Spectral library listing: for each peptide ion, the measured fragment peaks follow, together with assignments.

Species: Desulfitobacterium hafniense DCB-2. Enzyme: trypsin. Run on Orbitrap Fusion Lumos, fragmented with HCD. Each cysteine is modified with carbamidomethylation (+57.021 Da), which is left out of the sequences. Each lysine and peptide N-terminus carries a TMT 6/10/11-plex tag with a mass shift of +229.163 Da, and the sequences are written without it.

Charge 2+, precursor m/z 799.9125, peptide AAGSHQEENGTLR
101.066 7
101.068 8
103.044 6
106.926 6
106.937 6
108.752 6
110.072 13 H immonium
113.306 8
113.309 8
113.376 7
116.028 7
116.071 19
117.162 6
118.345 6
120.277 9
125.738 6
134.701 8
136.294 6
136.308 7
140.491 7
142.087 8
145.592 7
146.082 8
165.495 7
167.575 8
169.682 8
175.120 25 y1
177.512 9
178.253 100
178.258 10
179.685 9
179.746 8
179.774 8
183.726 8
184.487 7
192.435 7
193.816 7
193.823 9
193.895 7
207.145 7
217.845 9
230.171 43 tag ion
247.790 9
271.178 10 y2-NH3
273.214 26 a1
273.812 9
286.192 9
288.205 9 y2
296.999 9
301.209 23 b1
307.949 10
309.451 9
324.655 9
372.246 16 b2
391.213 14 b6++
429.269 17 b3
431.787 8
456.235 10
516.301 19 b4
520.758 17
560.318 22 y5
606.290 17
625.367 12 a5
653.361 22 b5
689.362 12 y6
778.399 20
791.406 13 prec-NH3++
791.899 15
839.318 11
945.742 10
947.466 13
1040.506 17
1083.525 13 y9
1084.522 17 y9 isotope
1107.016 9
1233.892 10
1299.620 30
1370.651 17
1440.677 11
1441.690 61
1444.701 56
1610.308 10
Assignment confidence: firm, 99%

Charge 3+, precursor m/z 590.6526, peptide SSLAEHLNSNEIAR
102.055 4 E immonium
110.072 72 H immonium
112.088 1 R-NH3 immonium
116.071 1
156.078 1
158.093 4 y1-NH3
166.062 1
173.150 1
175.120 16 y1
178.251 2
185.129 1 int LA
201.088 1 int AE
202.083 4 int NS
221.104 5
223.156 5 int HL-CO
228.135 1 int LN
229.131 4 y2-NH3
230.171 6 tag ion
239.115 1 int EH-CO
244.094 3 int NE
246.157 5 y2
249.099 3 int EH-H2O
251.152 4 int HL
267.110 4 int EH
289.209 1 a1
299.100 1
316.127 1 int NSN
317.204 4 b1
331.127 5 int SNE
338.148 1 int AEH
342.215 2 y3-NH3
357.179 1 int NEI
359.242 8 y3
376.242 2 a2
386.226 1 b2-H2O
404.237 13 b2
404.732 3
413.737 5
418.729 2 b6-H2O++
427.735 27 b6++
428.144 3
445.170 6 int NSNE
470.277 2 y4-H2O
484.277 2 b7++
488.285 4 y4
489.327 9 a3
499.310 3 b3-H2O
517.321 29 b3
519.266 1
527.278 2 y9++
527.779 3 y9++ isotope
541.228 2
541.299 2 b8++
558.255 2
560.364 6 a4
576.311 1
584.815 1 b9++
584.982 1 prec-NH3+++
585.309 4
588.359 46 b4
602.328 6 y5
605.386 1
632.831 1 b10-H2O++
633.329 2 b10-NH3++
641.837 1 b10++
642.337 1 b10++ isotope
671.349 1 y6-H2O
689.361 17 y6
689.407 20 a5
697.849 1 b11-NH3++
698.346 2 b11-NH3++ isotope
699.391 1 b5-H2O
706.358 2 b11++
706.859 4
716.399 2
717.402 100 b5
768.367 1
769.354 2
785.393 3 y7-H2O
786.378 10 y7-NH3
803.404 53 y7
814.373 7
826.466 3 a6
854.461 5 b6
898.478 1 y8-H2O
899.464 5 y8-NH3
916.488 35 y8
926.472 1
927.460 3
1053.547 5 y9
1054.551 5 y9 isotope
1165.577 1
1182.590 2 y10
1183.594 2 y10 isotope
1253.624 1 y11
1254.630 2 y11 isotope
Assignment confidence: firm, 99%

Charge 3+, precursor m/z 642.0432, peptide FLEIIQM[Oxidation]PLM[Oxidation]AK
101.071 7 Q immonium
111.045 10
113.060 5
116.071 4
120.081 6 F immonium
125.060 4
133.087 100
133.090 5
136.076 3
137.060 9
155.071 14
155.526 3
166.795 3
175.097 4
177.113 25
178.249 18
178.256 19
181.087 3
183.150 16
184.109 3
193.427 3
195.077 3
195.124 8
199.097 6
211.145 6
221.140 3
227.106 3
230.171 24 tag ion
230.179 3
239.150 9
242.151 3
243.124 5
245.097 3
276.103 3
283.177 10
287.150 5
292.131 3
297.679 3 y3++
301.245 4
310.140 3
327.203 6
329.240 11
331.176 4
347.644 3
349.245 3 a1
358.180 6 int M[Oxidation]PL
370.749 4 y5-CH4SO++
375.203 5
376.278 26 y1
377.240 13 b1
402.749 7 y5++
416.293 4
419.230 5
442.325 17
443.283 5
444.265 3
444.287 7
447.315 30 y2
457.541 3
465.899 3
490.326 12 b2
501.363 6
503.329 5
511.347 15
529.324 4
529.358 51
530.353 41 y3-CH4SO
557.372 4
565.606 3
591.374 9 a3
594.351 15 y3
599.380 5
599.712 17
614.447 7
618.365 4
619.369 82 b3
619.891 4
624.429 3
628.999 3
704.457 11 a4
707.435 6 y4
731.457 3
732.453 90 b4
740.491 41 y5-CH4SO
767.599 3
789.458 3
804.490 18 y5
817.534 4
819.997 4
821.509 3
823.531 3
845.538 33 b5
887.530 3 y6-CH4SO
973.597 16 b6
999.563 3
1061.599 3
1121.632 3
1136.347 3
1299.581 3
1508.324 3
Assignment confidence: firm, 99%

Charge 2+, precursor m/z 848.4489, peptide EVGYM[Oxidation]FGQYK
120.081 3 F immonium
136.076 8 Y immonium
173.150 5
175.157 3
176.160 7
178.254 5
186.088 2 int GQ
186.154 4
188.160 10
203.119 2
229.168 2
230.171 98 tag ion
230.178 3
231.114 3
247.109 2
248.182 2
260.206 3
273.214 8
288.237 5
301.245 6
304.131 5
305.162 2
320.162 2 int VGY
331.219 46 a1
333.157 4 int FGQ
359.214 100 b1
360.259 6
376.278 39 y1
381.215 3
403.199 3
416.195 2
430.288 36 a2
451.199 2
458.284 36 b2
487.310 2 a3
493.247 2
515.305 49 b3
539.342 38 y2
567.296 2
593.353 2
627.333 4
632.364 3
650.374 100 y3-NH3
665.385 4
667.401 11 y3
678.369 48 b4
693.379 3
707.395 3 y4-NH3
724.422 35 y4
733.411 3
735.391 3
761.406 29 b5-CH4SO
773.924 2
779.428 5
796.402 2
797.402 2
807.443 4
816.449 96 prec-CH4SO++
825.404 5 b5
840.936 6
854.465 30 y5-NH3
869.475 11
871.491 31 y5
880.480 8
897.470 4
908.475 14 b6-CH4SO
928.513 3
937.502 4
945.451 2
954.529 35 y6-CH4SO
964.512 2
965.497 15 b7-CH4SO
982.524 11
1016.489 2
1017.487 2
1065.561 10
1074.549 4
1089.561 4
1093.556 23 b8-CH4SO
1116.557 2
1117.592 12 y7-CH4SO
1129.560 2
1157.570 3
1174.614 31 y8-CH4SO
1202.608 2
1228.625 5
1238.613 3 y8
1256.623 8 b9-CH4SO
1273.682 22 y9-CH4SO
1274.633 4
1384.713 2
1402.725 8
1455.751 2
1456.744 5
1459.749 3
1473.763 27
1474.762 34
1476.772 16
1537.762 2
1538.757 2
Assignment confidence: firm, 99%